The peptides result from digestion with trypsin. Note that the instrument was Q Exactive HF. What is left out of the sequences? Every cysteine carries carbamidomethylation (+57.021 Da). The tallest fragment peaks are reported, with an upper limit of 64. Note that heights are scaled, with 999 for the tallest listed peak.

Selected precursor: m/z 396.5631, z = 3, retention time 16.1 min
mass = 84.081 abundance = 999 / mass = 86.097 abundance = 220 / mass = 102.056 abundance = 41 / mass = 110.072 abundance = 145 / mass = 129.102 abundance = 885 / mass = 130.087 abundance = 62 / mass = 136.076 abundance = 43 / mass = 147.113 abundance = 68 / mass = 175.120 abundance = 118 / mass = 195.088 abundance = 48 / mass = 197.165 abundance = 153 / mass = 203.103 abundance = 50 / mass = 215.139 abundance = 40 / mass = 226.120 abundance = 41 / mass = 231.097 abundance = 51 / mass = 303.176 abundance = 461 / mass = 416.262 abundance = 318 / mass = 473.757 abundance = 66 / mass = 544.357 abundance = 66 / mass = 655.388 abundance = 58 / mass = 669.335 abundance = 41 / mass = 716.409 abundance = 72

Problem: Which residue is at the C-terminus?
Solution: R = arginine.

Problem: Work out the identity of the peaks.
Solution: 175.120 is y1+ +R; 303.176 is y3+ +AG; 416.262 is y4+ +L; 544.357 is y5+ +K; 716.409 is y7+ +GD; 473.757 is y9++ +TE; 84.081 is imm(K-NH3); 86.097 is imm(L/I); 102.056 is imm(E)

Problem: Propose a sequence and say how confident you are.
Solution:
1) KITEGDKLAGR, probability 99%

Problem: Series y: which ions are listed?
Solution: y1, y3, y4, y5, y7 and y9.

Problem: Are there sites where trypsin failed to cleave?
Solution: 2, C-terminal to K1 and K7.

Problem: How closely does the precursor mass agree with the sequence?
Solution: That is an error of +0.4 ppm, since the calculated m/z is 396.5629.